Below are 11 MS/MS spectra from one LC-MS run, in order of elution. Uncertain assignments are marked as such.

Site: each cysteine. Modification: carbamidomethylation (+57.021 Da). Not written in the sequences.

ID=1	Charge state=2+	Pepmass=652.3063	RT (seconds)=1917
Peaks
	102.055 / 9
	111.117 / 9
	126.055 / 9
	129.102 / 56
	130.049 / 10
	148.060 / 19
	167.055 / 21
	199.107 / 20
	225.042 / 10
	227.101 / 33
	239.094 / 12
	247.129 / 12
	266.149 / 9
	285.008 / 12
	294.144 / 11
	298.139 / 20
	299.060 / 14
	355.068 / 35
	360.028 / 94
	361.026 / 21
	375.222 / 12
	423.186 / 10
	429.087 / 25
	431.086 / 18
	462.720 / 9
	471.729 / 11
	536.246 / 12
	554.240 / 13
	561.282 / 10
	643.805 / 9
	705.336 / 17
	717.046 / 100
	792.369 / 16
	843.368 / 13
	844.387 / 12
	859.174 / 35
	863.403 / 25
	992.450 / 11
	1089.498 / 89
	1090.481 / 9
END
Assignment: [Acetyl]-ATPEASGSGEKVE, 0.99
Molecular formula: C53H86N14O24; Precursor error: +3.1 ppm; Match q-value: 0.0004; Residues whose order the peaks leave open: A1-T2, G7-S8, G9-E10
Labelled peaks: 1089.498 -> y11 | 863.403 -> y9 | 298.139 -> int PEA | 148.060 -> y1 | 705.336 -> y7 | 792.369 -> y8 | 247.129 -> y2 | 375.222 -> y3 | 536.246 -> y11-H2O^2 | 294.144 -> b3-H2O | 992.450 -> y10 | 561.282 -> y5 | 130.049 -> y1-H2O | 423.186 -> b4-H2O | 102.055 -> immonium E

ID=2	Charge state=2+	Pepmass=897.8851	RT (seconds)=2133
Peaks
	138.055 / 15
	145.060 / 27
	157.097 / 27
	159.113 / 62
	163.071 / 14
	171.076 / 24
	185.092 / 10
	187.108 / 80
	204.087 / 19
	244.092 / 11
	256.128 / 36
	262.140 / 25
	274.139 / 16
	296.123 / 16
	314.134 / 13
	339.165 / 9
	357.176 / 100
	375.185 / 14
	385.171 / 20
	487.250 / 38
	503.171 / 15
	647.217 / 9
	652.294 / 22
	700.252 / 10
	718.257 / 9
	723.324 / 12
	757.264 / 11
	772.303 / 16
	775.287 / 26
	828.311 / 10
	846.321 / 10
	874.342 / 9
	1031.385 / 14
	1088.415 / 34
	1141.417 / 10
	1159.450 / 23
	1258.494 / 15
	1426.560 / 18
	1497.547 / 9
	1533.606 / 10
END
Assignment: SVSTPSEAGSQDSGDGAVGS, 0.90
Molecular formula: C69H111N21O35; Precursor error: +0.3 ppm; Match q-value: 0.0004; Residues whose order the peaks leave open: S1-V2, P5-A17, G19-S20
Labelled peaks: 357.176 -> b4-H2O | 187.108 -> b2 | 159.113 -> a2 | 256.128 -> b3-H2O | 157.097 -> int VG | 145.060 -> y2-H2O | 262.140 -> y3 | 385.171 -> int PSEA | 274.139 -> b3 | 296.123 -> int PSE-H2O | 163.071 -> y2 | 375.185 -> b4 | 314.134 -> int PSE | 244.092 -> int QD | 1533.606 -> b17 | 185.092 -> int PS | 874.342 -> y10-H2O

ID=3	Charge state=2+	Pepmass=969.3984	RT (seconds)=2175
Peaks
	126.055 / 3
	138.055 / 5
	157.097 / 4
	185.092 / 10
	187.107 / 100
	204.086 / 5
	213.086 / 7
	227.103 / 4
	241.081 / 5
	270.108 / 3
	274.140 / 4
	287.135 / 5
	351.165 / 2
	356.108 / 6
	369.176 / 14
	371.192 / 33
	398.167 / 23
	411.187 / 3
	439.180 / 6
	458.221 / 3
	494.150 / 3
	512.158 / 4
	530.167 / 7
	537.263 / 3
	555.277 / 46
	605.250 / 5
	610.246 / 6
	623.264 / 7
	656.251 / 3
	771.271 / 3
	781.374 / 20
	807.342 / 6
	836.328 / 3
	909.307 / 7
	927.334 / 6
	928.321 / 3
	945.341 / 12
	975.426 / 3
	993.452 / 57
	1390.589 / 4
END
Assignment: EEDSSPDGQPDPEPSPSPA, 0.90
Molecular formula: C79H116N20O37; Precursor error: +0.6 ppm; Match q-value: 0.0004; Residues whose order the peaks leave open: E1-Q9, P10-D11, P12-E13, P18-A19
Labelled peaks: 187.107 -> y2 | 993.452 -> y10 | 555.277 -> y6 | 371.192 -> y4 | 398.167 -> int PDGQ | 781.374 -> y8 | 369.176 -> int PSPS | 945.341 -> b9 | 185.092 -> int SP | 623.264 -> int PDPEPS | 530.167 -> b5-H2O | 213.086 -> int PD | 356.108 -> b3-H2O | 610.246 -> int PDGQPD | 439.180 -> int PDPE | 927.334 -> b9-H2O | 241.081 -> b2-H2O | 227.103 -> int PE | 274.140 -> y3 | 157.097 -> int SP-CO | 411.187 -> int PEPS | 537.263 -> y6-H2O | 270.108 -> int PDG | 928.321 -> b9-NH3 | 458.221 -> y5

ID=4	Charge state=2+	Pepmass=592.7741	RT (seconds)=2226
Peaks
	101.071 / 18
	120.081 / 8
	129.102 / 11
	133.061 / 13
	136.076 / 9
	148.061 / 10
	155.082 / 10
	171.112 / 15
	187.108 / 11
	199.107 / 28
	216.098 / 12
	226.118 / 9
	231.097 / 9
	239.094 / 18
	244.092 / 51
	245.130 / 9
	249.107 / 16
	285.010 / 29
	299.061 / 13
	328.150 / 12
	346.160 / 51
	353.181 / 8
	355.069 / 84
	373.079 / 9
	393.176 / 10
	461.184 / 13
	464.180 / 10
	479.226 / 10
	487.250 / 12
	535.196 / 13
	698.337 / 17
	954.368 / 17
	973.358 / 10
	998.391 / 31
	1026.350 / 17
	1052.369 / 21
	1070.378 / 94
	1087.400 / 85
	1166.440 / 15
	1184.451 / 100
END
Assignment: DQVSGPPSAPTE, 0.90
Molecular formula: C49H77N13O21; Precursor error: -1.7 ppm; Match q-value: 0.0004; Residues whose order the peaks leave open: D1-Q2, V3-G5, P6-A9
Labelled peaks: 346.160 -> y3 | 244.092 -> b2 | 101.071 -> immonium Q | 698.337 -> y7 | 249.107 -> y2 | 328.150 -> y3-H2O | 216.098 -> a2 | 148.061 -> y1 | 231.097 -> y2-H2O

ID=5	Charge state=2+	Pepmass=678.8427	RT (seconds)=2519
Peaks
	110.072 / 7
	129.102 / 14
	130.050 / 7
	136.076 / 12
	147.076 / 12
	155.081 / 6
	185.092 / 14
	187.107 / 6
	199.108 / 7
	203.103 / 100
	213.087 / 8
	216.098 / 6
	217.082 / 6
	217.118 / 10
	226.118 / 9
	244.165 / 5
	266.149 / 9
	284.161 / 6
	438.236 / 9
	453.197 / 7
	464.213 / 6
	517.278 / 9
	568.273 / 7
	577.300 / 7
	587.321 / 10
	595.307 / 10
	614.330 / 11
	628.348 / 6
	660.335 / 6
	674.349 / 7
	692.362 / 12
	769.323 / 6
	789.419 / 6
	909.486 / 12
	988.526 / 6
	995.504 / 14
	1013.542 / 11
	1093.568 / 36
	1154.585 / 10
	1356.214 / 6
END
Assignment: ASSPPAGPPPPPTPS, 0.90
Molecular formula: C61H93N15O20; Precursor error: -0.9 ppm; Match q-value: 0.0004; Residues whose order the peaks leave open: A1-G7, P10-T13, P14-S15
Labelled peaks: 203.103 -> y2 | 1093.568 -> y12-H2O | 185.092 -> y2-H2O | 692.362 -> y7 | 1154.585 -> b13 | 595.307 -> y6 | 587.321 -> int PPPPPT | 266.149 -> int PPA | 226.118 -> int PAG | 517.278 -> int PPAGPP | 674.349 -> y7-H2O | 577.300 -> y6-H2O | 568.273 -> b7 | 199.108 -> int PT | 155.081 -> int GP | 789.419 -> y8

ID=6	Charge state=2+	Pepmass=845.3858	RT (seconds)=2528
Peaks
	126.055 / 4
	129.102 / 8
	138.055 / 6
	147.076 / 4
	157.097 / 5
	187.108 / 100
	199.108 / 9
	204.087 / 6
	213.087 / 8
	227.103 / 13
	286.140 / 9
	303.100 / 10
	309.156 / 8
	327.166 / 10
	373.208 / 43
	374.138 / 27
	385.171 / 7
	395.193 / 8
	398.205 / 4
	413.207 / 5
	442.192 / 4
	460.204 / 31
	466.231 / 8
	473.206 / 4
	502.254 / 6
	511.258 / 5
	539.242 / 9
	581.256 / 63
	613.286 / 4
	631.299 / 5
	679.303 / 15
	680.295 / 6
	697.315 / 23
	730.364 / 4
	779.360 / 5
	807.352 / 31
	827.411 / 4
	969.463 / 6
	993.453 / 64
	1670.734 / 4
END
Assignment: ASPDPTQPPAEADPEPA, 0.60
Labelled peaks: 187.108 -> y2 | 993.453 -> y10 | 581.256 -> y6-H2O | 697.315 -> b7 | 679.303 -> b7-H2O | 227.103 -> int PE | 327.166 -> int PTQ | 539.242 -> int PDPTQ | 199.108 -> int PT | 213.087 -> int PD | 309.156 -> int PTQ-H2O | 466.231 -> int PPAEA | 395.193 -> y4-H2O | 680.295 -> b7-NH3 | 413.207 -> y4 | 442.192 -> int DPTQ

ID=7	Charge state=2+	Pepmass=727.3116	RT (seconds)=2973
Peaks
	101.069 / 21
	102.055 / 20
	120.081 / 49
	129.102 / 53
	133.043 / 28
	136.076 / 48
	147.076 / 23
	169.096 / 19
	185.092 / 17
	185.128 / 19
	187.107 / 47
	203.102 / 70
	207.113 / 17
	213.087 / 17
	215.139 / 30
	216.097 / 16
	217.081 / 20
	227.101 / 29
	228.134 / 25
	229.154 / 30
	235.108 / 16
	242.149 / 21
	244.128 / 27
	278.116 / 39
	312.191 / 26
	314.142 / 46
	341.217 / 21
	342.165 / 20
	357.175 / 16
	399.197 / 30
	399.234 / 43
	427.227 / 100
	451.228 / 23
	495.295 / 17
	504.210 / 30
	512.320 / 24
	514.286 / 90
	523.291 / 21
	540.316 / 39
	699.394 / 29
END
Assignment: SDYEKPETPECV, 0.60
Labelled peaks: 136.076 -> immonium Y | 278.116 -> y2 | 504.210 -> y4 | 133.043 -> immonium C(cam) | 102.055 -> immonium E

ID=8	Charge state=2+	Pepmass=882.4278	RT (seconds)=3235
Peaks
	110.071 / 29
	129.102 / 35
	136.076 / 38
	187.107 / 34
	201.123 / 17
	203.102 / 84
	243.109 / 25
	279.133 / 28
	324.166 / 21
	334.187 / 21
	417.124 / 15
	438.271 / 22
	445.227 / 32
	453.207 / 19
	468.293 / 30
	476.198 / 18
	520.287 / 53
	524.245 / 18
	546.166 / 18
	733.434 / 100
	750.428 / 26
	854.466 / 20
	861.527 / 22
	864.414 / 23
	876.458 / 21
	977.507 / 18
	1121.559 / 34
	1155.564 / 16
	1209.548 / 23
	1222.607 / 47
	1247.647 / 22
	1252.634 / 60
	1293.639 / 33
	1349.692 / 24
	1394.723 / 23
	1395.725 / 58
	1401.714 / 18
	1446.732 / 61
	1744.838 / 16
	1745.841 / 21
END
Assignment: EVGGQATGSTGGLEPVHPA, 0.90
Molecular formula: C74H118N22O28; Precursor error: -4.3 ppm; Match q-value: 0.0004; Residues whose order the peaks leave open: E1-Q5, G8-S9, G11-E14, P15-V16, P18-A19
Labelled peaks: 520.287 -> y5 | 1222.607 -> y13 | 1121.559 -> y12 | 187.107 -> y2 | 1293.639 -> y14 | 110.071 -> immonium H | 243.109 -> int GGQ | 324.166 -> y3 | 876.458 -> y9 | 334.187 -> int PVH | 453.207 -> b5-H2O | 524.245 -> b6-H2O | 977.507 -> y10 | 201.123 -> a2

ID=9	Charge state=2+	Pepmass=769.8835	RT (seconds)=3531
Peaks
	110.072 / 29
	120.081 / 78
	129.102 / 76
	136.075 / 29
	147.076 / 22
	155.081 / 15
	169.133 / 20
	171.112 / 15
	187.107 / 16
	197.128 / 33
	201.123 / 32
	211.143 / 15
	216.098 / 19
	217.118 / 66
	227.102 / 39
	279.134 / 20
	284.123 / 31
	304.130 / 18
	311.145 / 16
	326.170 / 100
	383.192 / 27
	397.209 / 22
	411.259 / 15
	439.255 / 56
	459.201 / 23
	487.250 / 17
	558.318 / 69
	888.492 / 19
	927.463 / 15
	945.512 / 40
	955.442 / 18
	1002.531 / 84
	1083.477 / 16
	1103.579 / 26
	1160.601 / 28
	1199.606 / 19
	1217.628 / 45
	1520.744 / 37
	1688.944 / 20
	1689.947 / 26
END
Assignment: SSFGGTGGGSVRIGSGGV, 0.90
Molecular formula: C63H103N21O24; Precursor error: +2.6 ppm; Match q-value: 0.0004; Residues whose order the peaks leave open: S1-F3, G9-V18
Labelled peaks: 1002.531 -> y12 | 120.081 -> immonium F | 1217.628 -> y15 | 945.512 -> y11 | 1160.601 -> y14 | 1103.579 -> y13 | 147.076 -> a2 | 1199.606 -> y15-H2O | 216.098 -> int GGT | 888.492 -> y10 | 304.130 -> b3-H2O

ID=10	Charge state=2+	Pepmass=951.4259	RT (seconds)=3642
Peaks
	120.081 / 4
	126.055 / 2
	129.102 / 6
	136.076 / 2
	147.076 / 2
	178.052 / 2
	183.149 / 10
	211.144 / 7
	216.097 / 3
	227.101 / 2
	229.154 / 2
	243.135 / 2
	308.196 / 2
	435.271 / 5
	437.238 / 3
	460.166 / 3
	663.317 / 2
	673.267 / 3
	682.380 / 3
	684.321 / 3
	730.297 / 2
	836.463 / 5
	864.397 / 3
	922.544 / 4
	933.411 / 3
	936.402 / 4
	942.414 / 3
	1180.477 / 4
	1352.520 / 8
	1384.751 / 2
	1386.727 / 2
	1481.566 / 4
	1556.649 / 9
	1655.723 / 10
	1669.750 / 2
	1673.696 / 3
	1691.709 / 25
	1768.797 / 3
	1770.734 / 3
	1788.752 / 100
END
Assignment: IPPLEGDEDASRMEEVD, 0.99
Molecular formula: C78H124N20O33S; Precursor error: +0.6 ppm; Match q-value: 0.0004; Residues whose order the peaks leave open: G6-D7, E8-D9, A10-E15
Labelled peaks: 1788.752 -> y16 | 1691.709 -> y15 | 183.149 -> a2 | 1352.520 -> y12 | 211.144 -> b2 | 1481.566 -> y13 | 1180.477 -> y10 | 936.402 -> y8 | 1673.696 -> y15-H2O | 1770.734 -> y16-H2O | 1768.797 -> b16 | 437.238 -> int PPLE | 942.414 -> precursor-H2O^2 | 1669.750 -> b15 | 243.135 -> int LE | 308.196 -> b3

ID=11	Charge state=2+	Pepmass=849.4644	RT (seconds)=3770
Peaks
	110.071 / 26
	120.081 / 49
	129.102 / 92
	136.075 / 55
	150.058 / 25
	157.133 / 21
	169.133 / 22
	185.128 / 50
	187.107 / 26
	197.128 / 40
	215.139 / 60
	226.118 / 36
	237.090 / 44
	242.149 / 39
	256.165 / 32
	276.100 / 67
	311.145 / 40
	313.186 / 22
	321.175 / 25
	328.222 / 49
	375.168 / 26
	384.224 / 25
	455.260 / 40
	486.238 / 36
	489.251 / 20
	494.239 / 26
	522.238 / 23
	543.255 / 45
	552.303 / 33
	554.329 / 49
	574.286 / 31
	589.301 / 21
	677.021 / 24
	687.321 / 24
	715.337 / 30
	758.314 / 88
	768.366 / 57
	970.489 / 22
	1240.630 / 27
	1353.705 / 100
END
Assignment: AALQAVNSVQSGNLALAA, 0.90
Molecular formula: C72H124N22O25; Precursor error: +2.0 ppm; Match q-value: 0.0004; Residues whose order the peaks leave open: A1-L3, N7-N13, A15-A18
Labelled peaks: 1353.705 -> b14 | 554.329 -> b6 | 455.260 -> b5 | 256.165 -> b3 | 1240.630 -> b13 | 384.224 -> b4

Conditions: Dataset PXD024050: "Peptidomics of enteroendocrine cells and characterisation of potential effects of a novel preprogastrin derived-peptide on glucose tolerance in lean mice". The sample was sourced from Mus musculus. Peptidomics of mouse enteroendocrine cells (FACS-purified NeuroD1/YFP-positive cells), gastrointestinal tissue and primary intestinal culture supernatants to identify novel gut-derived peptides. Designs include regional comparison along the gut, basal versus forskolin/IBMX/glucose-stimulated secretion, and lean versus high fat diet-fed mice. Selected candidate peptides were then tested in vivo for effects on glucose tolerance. The peptides were analyzed without enzymatic digestion. Instrument = Q Exactive.